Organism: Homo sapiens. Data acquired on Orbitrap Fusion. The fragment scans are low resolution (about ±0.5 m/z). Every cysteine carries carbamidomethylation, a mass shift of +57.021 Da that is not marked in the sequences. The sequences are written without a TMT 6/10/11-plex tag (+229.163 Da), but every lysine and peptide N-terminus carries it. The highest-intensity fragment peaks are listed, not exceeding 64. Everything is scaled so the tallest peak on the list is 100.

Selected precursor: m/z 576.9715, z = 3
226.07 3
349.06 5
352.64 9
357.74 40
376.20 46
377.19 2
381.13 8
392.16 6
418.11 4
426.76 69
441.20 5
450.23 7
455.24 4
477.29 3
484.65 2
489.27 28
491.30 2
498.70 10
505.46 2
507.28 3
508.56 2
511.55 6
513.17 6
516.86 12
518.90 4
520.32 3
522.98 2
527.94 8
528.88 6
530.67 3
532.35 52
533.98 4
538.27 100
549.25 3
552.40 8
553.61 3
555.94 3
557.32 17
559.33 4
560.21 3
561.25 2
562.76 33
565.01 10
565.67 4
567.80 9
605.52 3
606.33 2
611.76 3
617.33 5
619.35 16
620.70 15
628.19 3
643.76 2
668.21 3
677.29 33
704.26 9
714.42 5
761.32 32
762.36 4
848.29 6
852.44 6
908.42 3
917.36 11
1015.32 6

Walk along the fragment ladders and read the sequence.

The neutral mass is 1727.893 Da for the 3+ precursor at m/z 576.9715.

Start at 19.018 (water plus a proton) and follow the y series from the C-terminus:
y1 376.20: +357.18 = K(+229.16)
y2 489.27: +113.07 = L/I
y3 617.33: +128.06 = Q
y4 714.42: +97.09 = P
Gap between the last y ion and the whole peptide (MH+): 1014.48 = residues not identified by this step

b ions read from the N-terminal end; the starting point is a proton (1.007):
b? 557.32: +556.31 = residues not identified by this step
b? 704.26: +146.94 = maybe F, or M(+15.99)
b? 761.32: +57.06 = G
b? 848.29: +86.97 = S
b? 1015.32: +167.03 = residues not identified by this step

Partial sequence: [556.31 Da][146.94 Da]GS[167.03 Da]PQLK. Read L as L or I.

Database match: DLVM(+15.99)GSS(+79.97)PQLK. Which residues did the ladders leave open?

556.31: (+229.16)-DLV, 556.342 by calculation
146.94: M(+15.99), 147.035 by calculation
167.03: S(+79.97), 166.998 by calculation
Whole peptide: calculated 1727.893 Da, measured 1727.893.

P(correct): 0.98
Identified fragments:
- 376.20: y1 +K
- 489.27: y2 +L
- 617.33: y3 +Q
- 714.42: y4 +P
- 357.74: y4++
- 484.65: y6++ +SS(+79.97)
- 513.17: y7++ +G
- 557.32: b3 +DLV
- 704.26: b4 +M(+15.99)
- 352.64: b4++
- 761.32: b5 +G
- 381.13: b5++
- 848.29: b6 +S
- 1015.32: b7 +S(+79.97)
- 620.70: b9++ +PQ
- 677.29: b10++ +L
- 392.16: y5-H3PO4++
- 538.27: y8-H3PO4++
- 643.76: y10-H3PO4++
- 917.36: b7-H3PO4
- 377.19: y1 M+1
- 762.36: b5 M+1